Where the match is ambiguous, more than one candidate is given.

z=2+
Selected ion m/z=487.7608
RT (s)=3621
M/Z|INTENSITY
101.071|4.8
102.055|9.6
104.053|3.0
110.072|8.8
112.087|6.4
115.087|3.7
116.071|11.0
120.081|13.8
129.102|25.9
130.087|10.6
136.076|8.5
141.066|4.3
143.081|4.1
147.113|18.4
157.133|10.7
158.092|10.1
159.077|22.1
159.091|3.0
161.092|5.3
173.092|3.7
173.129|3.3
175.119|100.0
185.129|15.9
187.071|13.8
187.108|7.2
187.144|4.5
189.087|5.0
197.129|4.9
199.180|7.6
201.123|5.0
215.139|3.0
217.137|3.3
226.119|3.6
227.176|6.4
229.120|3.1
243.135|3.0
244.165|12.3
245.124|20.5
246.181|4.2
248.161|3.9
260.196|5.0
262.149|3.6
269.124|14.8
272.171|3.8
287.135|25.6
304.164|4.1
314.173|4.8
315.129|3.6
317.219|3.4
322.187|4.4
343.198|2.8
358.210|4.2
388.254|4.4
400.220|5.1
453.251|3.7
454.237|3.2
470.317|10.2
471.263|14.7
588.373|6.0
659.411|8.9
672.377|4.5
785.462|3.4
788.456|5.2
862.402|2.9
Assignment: DAEASLAAVK
Estimated confidence: 0.99
Other contenders: none
Modifications: none
Molecular formula: C41H71N11O16
Bonds covered: 7 of 9
Organism: Homo sapiens
Observed mass: 973.507 Da
Residues whose order the peaks leave open: D1-A2, S5-L6
Annotation: y1-H2O 129.102, a2 159.077, y1 147.113, b2 187.071, y1-NH3 130.087, E immonium 102.055, y7 659.411, y6 588.373, y8 788.456, y4 388.254, y2 246.181, y3 317.219

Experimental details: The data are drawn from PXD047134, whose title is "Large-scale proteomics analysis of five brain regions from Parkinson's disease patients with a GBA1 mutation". The specimen is from Homo sapiens. The sample: material: brain tissue; clinical group: idiopathic Parkinson's disease. The peptides come from proteins digested with trypsin. Spectra were recorded on Q Exactive HF using HCD fragmentation.